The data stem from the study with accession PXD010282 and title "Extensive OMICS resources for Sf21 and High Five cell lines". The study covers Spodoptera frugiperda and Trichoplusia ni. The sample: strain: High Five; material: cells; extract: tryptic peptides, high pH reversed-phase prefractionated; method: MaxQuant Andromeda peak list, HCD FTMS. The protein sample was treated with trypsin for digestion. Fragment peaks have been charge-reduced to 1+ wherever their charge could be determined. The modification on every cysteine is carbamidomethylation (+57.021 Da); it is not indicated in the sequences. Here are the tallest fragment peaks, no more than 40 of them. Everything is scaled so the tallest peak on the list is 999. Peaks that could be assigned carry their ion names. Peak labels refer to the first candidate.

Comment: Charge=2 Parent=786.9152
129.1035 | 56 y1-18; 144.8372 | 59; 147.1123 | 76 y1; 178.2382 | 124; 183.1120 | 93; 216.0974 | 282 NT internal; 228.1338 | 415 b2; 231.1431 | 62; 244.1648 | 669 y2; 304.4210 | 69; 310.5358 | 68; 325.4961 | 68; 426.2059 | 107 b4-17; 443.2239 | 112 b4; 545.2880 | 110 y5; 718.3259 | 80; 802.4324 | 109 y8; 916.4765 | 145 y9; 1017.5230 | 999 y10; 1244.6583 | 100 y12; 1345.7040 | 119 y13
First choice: INTNITNSAVSDVPK (secure, 99%)
Formula: C66H113N19O25 | Theoretical neutral mass: 1571.8155 Da | Explained intensity: 84% | Taxon: Trichoplusia ni | Order taken from the database: I1-N2, S8-V10, S11-V13